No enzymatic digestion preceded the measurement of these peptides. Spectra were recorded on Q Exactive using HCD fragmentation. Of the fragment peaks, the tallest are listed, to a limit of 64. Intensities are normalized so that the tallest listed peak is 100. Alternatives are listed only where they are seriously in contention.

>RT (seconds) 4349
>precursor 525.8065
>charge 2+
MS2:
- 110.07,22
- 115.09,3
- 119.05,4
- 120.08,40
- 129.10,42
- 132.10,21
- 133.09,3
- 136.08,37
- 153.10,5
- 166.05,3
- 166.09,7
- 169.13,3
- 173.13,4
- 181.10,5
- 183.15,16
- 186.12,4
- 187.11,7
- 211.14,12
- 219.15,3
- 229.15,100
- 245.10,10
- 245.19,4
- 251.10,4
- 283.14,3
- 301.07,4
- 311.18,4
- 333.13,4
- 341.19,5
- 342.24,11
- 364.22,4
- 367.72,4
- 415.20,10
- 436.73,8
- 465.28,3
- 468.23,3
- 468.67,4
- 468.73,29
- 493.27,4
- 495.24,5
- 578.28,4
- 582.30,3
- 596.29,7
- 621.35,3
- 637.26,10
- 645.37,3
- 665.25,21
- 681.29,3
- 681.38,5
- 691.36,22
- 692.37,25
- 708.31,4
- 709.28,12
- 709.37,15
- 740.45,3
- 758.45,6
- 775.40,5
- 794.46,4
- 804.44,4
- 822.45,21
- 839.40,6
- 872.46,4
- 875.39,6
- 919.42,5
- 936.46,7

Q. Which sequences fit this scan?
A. M[Oxidation]PLHTIIPL
Match confidence: 0.99
Lower-ranked matches: none found

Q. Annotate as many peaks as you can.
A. 132.10: y_1, 229.15: y_2, 342.24: y_3, 245.10: b_2, 495.24: b_4, 596.29: b_5, 709.37: b_6, 822.45: b_7, 211.14: y_2-18, 181.10: b_2-64, 578.28: b_5-18, 645.37: b_6-64, 691.36: b_6-18, 758.45: b_7-64, 804.44: b_7-18, 681.38: a_6, 794.46: a_7, 465.28: LHTI internal, 110.07: imm(H)

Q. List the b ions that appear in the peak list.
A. b2, b4, b5, b6 and b7.